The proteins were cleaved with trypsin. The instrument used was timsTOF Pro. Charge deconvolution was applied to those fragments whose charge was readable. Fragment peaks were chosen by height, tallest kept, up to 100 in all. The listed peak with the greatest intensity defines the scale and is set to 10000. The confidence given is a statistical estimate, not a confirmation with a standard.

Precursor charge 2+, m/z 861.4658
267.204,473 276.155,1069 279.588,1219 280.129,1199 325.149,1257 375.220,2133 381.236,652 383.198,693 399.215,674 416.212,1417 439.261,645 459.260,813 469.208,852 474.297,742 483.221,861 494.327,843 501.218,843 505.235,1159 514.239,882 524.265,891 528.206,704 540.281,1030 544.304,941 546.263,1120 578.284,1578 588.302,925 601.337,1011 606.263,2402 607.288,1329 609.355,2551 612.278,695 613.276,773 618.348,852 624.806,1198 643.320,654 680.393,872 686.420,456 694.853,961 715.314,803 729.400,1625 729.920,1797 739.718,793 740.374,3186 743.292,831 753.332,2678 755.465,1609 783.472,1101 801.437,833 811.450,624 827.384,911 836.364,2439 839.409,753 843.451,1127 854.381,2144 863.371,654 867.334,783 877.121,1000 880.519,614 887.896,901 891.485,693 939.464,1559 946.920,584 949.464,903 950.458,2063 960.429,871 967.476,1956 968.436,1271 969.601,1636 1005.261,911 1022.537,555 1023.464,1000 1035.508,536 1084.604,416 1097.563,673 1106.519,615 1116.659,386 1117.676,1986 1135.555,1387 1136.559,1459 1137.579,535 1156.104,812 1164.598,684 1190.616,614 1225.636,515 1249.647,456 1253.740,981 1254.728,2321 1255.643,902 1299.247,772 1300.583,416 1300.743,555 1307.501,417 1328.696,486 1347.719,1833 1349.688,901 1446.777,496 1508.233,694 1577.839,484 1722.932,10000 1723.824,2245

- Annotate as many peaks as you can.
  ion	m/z
y2	276.155
y3	375.220
y4	474.297
y7	755.465
y9	969.601
y10	1116.659
y11	1253.740
y13++	729.400
b4	469.208
b5	606.263
b6	753.332
b7	854.381
b8	967.476
b10	1135.555
b12	1347.719
b13	1446.777
b7-H2O	836.364
b8-H2O	949.464
a8	939.464
internal FTIP	459.260
internal PALVVE	609.355
b10 M+1	1136.559

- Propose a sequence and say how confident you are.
  TYGFHFTIPALVVEK
Probability: 99%